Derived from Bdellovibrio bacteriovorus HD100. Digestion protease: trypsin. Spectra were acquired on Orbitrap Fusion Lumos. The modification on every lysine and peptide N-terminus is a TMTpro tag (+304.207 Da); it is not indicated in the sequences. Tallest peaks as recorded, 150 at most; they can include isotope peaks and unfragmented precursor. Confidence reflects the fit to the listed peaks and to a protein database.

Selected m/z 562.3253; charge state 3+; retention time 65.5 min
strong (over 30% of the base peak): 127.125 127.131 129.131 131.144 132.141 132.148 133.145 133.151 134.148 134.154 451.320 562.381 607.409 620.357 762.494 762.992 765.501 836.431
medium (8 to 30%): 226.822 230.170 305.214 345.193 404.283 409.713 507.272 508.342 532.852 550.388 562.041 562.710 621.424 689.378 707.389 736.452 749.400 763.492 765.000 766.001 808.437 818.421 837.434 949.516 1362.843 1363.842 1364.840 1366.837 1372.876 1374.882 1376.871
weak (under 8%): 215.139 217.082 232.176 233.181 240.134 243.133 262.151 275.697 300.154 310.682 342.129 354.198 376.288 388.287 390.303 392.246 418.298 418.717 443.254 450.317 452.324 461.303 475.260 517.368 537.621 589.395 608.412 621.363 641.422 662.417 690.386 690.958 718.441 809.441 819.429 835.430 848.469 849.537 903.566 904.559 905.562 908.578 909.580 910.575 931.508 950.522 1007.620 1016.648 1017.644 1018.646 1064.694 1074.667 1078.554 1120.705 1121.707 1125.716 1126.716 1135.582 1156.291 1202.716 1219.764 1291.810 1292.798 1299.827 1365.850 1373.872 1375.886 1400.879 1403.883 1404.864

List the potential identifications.
SDLSELEGVK
Reliability: almost certain
Alternative assignments: -

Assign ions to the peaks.
y1 +K at 451.320 | y2 +V at 550.388 | y2^2 at 275.697 | y3 +G at 607.409 | y4 +E at 736.452 | y5 +L at 849.537 | b1 +S at 392.246 | b2 +D at 507.272 | b3 +L at 620.357 | b4 +S at 707.389 | b5 +E at 836.431 | b6 +L at 949.516 | b7 +E at 1078.554 | b8 +G at 1135.582 | y3-18 at 589.395 | y4-18 at 718.441 | b4-18 at 689.378 | b5-18 at 818.421 | b6-18 at 931.508 | a5 at 808.437 | int EL-28 at 215.139 | int SE at 217.082 | int EL at 243.133 | int LEG at 300.154 | tag ion at 305.214 | reporter ion at 127.125 | reporter ion at 127.131 | reporter ion at 129.131 | reporter ion at 131.144 | reporter ion at 132.141 | reporter ion at 132.148 | reporter ion at 133.145 | reporter ion at 133.151 | reporter ion at 134.148 | reporter ion at 134.154 | y1 13C at 452.324 | y3 13C at 608.412 | b3 13C at 621.363 | b4-18 13C at 690.386 | a5 13C at 809.441 | b5-18 13C at 819.429 | b5 13C at 837.434 | b6 13C at 950.522

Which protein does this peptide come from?
Dihydroflavonol-4-reductase (dfrA, Q6MRE5), residues 36 to 45.